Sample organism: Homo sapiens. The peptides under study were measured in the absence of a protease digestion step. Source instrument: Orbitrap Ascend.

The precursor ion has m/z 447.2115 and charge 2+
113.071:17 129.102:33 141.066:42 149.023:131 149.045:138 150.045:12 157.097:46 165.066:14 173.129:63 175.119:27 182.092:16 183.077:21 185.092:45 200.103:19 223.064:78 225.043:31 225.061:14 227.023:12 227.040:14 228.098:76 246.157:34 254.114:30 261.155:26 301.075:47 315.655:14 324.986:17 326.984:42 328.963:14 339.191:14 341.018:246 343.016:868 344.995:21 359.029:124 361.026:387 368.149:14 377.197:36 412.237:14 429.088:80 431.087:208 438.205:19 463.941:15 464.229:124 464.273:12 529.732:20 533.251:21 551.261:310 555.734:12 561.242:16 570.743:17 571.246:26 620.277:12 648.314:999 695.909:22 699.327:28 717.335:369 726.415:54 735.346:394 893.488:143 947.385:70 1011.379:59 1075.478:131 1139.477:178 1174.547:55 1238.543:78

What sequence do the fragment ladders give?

With a charge of 2+, the precursor at m/z 447.2115 amounts to 892.408 Da as a neutral molecule.

y series, C-terminal residue first, counted from water plus a proton (19.018):
y1 175.119: +156.101 = R
y2 246.157: +71.038 = A
y3 377.197: +131.040 = M
y4 464.229: +87.032 = S
y5 551.261: +87.032 = S
y6 648.314: +97.053 = P
y7 735.346: +87.032 = S
From the last y ion to the whole peptide (MH+): 158.07 = a gap, perhaps A + S, or G + T

Together the steps give [158.07]SPSSMAR, with each open stretch written as its mass.

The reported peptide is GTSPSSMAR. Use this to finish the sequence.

158.07 Da is GT, whose residues add up to 158.069.
Calculated mass 892.407 Da; observed 892.408 Da.

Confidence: 0.99
Interpreted peaks: y1 = 175.119 | y2 = 246.157 | y3 = 377.197 | y4 = 464.229 | y5 = 551.261 | y6 = 648.314 | y7 = 735.346 | y5-18 = 533.251 | y6-18^2 = 315.655 | y7-18 = 717.335 | b2-18 = 141.066 | b3-18 = 228.098 | precursor-18^2 = 438.205